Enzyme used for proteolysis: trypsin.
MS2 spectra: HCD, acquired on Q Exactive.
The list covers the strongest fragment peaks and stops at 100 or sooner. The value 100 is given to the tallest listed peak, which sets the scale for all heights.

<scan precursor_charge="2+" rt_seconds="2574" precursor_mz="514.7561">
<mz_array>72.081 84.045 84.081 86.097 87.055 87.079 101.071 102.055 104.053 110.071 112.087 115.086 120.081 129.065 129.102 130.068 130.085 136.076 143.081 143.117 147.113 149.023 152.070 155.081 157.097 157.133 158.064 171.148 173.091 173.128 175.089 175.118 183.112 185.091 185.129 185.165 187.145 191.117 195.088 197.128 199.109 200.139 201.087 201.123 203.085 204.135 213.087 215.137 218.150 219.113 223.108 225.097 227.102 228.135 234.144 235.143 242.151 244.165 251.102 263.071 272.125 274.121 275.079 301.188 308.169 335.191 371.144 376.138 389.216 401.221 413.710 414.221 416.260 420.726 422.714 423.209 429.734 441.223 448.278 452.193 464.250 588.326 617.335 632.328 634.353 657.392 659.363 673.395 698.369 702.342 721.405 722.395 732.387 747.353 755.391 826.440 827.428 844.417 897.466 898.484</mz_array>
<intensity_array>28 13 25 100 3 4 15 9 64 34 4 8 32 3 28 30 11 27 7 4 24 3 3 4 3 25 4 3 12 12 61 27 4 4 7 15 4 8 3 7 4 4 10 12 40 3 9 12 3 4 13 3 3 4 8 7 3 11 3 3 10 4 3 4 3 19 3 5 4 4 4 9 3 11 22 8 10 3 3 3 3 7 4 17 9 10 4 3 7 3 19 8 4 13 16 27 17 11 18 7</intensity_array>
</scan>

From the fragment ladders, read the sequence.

The precursor ion (m/z 514.7561, charge 2+) has a neutral mass of 1027.498 Da.

The y series is read from the C-terminus and starts from water plus a proton (19.018):
y1 147.113: +128.095 = K
y2 234.144: +87.031 = S
y3 335.191: +101.047 = T
y4 448.278: +113.087 = L/I
y6 698.369: +250.091 = tentatively S + Y, order unknown
y7 755.391: +57.022 = G
y8 826.440: +71.049 = A
y9 897.466: +71.026 = A
Intact peptide (MH+) less the final y ion: 131.04 = M

Start at 1.007 (a proton) and follow the b series from the N-terminus:
b2 203.085: +202.078 = tentatively A + M, or D + S, or T + T, order unknown
b3 274.121: +71.036 = A

Sequence with mass gaps: MAAG[250.091]LTSK. L is written for L/I.

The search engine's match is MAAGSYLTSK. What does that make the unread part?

The gap of 250.091 is SY, calculated 250.095.
Its calculated mass is 1027.501 Da, and the precursor gives 1027.498.

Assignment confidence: high
Fragment annotation: 86.10 imm(L/I), 104.05 imm(M), 175.09 a2, 203.09 b2, 129.10 y1-H2O, 136.08 imm(Y), 826.44 y8, 84.08 imm(K-NH3), 147.11 y1, 335.19 y3, 897.47 y9, 755.39 y7, 130.09 y1-NH3, 234.14 y2, 698.37 y6, 274.12 b3, 448.28 y4